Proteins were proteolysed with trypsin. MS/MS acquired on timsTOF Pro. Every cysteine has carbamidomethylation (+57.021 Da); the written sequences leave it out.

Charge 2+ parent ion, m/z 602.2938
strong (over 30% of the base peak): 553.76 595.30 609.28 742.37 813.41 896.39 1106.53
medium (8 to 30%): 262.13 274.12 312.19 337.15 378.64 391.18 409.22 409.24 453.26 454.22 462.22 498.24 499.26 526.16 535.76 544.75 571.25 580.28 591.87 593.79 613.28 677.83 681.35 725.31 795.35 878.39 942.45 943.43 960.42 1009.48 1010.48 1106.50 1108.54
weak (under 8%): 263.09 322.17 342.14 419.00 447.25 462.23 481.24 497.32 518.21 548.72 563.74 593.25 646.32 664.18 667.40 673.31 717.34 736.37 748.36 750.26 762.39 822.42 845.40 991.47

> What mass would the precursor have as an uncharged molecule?
A neutral mass of 1202.573 Da follows from (m/z − 1.00728) × 2.

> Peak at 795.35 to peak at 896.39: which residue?
Between the peaks lies a gap of 101.04, matching threonine (T), for which the residue mass is 101.05.

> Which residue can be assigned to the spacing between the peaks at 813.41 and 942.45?
The distance between the peaks is 129.04, which fits the residue mass of glutamate (E), 129.04.

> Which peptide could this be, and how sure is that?
PPLTADFAEDK, 99%

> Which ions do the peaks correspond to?
896.39 y8 | 742.37 b7 | 553.76 y10++ | 1106.53 y10 | 609.28 y5 | 813.41 b8 | 595.30 b6 | 942.45 b9 | 544.75 y10-H2O++ | 1010.48 y9 M+1 | 795.35 y7 | 262.13 y2 | 1009.48 y9 | 593.79 precursor-NH3++ | 312.19 int PLT | 391.18 y3 | 462.22 y4 | 409.24 b4 | 878.39 y8-H2O | 991.47 y9-H2O